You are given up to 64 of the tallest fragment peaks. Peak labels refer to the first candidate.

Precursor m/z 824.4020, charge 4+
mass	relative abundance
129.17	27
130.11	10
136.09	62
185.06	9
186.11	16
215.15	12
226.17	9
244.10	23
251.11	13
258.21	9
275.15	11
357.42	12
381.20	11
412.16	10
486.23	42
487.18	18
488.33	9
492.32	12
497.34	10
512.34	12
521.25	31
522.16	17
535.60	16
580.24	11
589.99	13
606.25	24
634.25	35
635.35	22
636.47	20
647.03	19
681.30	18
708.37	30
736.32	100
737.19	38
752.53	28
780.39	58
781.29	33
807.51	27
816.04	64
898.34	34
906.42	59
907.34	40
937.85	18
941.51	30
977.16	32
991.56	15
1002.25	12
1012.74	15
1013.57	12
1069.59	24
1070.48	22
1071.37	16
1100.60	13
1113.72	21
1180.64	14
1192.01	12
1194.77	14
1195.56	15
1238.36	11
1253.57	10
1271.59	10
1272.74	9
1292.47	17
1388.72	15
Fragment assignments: 275.15 (y3 +GAK), 486.23 (y5 +PN), 589.99 (y11^2+), 647.03 (y12^2+ +N), 898.34 (y16^2+), 941.51 (y17^2+ +S), 977.16 (y18^2+ +A), 1012.74 (y19^2+ +A), 1113.72 (y21^2+ +SD), 1195.56 (y22^2+ +Y), 521.25 (b4), 634.25 (b5 +I), 906.42 (b8 +SGQ), 1069.59 (b9 +Y), 1271.59 (b11 +SD), 1002.25 (b18^2+), 1192.01 (b21^2+ +NQH), 1388.72 (y13-NH3), 1253.57 (b11-H2O), 136.09 (imm Y), 487.18 (y5 M+1), 907.34 (b8 M+1), 1272.74 (b11 M+1)
Top candidate: RNSYISGQYSDAASFQNLNQHLNSLPNGAK
Confidence: highly likely, 90%
Modifications: none; Chemical formula: C141H216N44O48; Precursor error: -0.7 ppm; Cleavages seen: 13 of 29; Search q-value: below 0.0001; Species: Xenopus laevis; Precursor neutral mass: 3293.579 Da

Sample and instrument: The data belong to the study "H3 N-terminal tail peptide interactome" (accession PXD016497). The sample material stems from Xenopus laevis. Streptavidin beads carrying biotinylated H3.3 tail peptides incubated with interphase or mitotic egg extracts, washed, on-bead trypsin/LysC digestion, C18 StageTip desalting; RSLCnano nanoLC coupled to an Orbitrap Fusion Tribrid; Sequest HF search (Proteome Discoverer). Digestion was done with trypsin. Fragmented using HCD. Fragments were measured at unit resolution, so match them within 0.5 m/z.